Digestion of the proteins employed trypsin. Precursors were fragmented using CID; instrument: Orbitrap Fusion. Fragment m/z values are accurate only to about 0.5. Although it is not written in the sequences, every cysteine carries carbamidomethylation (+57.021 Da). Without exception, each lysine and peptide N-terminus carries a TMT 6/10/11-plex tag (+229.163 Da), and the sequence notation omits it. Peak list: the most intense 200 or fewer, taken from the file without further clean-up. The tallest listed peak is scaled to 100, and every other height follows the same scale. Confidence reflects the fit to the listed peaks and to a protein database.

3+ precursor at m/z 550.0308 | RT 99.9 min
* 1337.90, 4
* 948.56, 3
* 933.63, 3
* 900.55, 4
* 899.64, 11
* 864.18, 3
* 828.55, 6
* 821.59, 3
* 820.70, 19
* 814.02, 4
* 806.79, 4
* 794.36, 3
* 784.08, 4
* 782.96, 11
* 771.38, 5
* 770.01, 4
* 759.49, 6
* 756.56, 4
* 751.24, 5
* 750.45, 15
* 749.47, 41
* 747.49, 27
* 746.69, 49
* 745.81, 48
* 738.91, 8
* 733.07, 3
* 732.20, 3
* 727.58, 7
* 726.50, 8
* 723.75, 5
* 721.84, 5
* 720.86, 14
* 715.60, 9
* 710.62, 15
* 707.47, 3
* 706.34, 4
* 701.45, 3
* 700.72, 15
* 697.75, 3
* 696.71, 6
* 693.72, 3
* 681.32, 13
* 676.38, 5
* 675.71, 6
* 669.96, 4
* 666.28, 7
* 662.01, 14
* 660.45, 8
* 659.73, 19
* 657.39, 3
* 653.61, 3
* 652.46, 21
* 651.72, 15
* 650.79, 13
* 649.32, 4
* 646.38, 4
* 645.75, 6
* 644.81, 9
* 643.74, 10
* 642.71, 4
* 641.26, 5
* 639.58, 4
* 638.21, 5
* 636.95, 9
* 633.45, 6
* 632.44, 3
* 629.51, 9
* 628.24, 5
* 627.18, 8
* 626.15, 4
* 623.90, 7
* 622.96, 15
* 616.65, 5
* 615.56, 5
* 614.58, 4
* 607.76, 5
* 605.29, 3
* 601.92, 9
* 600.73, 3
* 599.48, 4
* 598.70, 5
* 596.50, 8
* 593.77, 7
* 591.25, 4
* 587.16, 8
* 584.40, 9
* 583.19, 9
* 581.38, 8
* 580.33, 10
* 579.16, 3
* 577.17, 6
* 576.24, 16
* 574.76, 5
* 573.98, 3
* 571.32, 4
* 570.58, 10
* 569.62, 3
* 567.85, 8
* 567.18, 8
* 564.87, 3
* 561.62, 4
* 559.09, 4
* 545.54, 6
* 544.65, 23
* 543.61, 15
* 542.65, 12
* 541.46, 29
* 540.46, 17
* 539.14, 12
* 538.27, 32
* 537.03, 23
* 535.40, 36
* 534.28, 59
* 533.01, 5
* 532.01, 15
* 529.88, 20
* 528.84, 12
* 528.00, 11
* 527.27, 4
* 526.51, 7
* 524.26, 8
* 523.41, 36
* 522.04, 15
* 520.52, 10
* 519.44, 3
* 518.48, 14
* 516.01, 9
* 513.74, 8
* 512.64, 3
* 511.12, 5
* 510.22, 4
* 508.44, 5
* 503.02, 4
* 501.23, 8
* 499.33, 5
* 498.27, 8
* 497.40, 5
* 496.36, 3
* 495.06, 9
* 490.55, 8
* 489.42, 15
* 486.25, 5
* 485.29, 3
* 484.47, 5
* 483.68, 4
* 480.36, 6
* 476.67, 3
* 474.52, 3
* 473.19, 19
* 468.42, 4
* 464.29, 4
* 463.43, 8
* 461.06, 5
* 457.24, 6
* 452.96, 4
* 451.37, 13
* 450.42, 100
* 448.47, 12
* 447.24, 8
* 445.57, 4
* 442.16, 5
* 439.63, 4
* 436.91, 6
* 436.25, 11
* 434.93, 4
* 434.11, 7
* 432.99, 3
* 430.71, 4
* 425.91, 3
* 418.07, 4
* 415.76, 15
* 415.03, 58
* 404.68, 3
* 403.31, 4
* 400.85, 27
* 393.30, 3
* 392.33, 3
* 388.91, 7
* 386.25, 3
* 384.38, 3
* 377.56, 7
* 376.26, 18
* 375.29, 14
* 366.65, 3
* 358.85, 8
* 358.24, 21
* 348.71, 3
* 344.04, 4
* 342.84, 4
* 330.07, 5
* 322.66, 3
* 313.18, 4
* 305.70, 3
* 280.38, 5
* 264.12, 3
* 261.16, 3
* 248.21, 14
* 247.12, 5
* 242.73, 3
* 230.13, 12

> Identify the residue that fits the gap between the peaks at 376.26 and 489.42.
Gap: 113.16 | Match: leucine or isoleucine (L/I) | Residue mass: 113.08

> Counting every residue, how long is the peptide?
Number of residues: 8.

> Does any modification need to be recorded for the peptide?
No modification to report.

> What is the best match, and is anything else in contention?
KQLAPYLK
Reliability: 99%
Runners-up: none

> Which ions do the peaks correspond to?
mz,ion
450.42,b4^2+
415.03,b3^2+
749.47,y4
652.46,y3
358.24,y1-H2O or b2^2+
820.70,y5
376.26,y1
750.45,y4 M+1
489.42,y2
375.29,y4^2+
899.64,b4
580.33,b6^2+
636.95,b7^2+
715.60,b2
828.55,b3
900.55,b4 M+1
933.63,y6
821.59,y5 M+1
653.61,y3 M+1

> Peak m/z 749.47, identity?
At m/z 749.47: y4, corresponding to the last 4 residues (PYLK), charge 1+.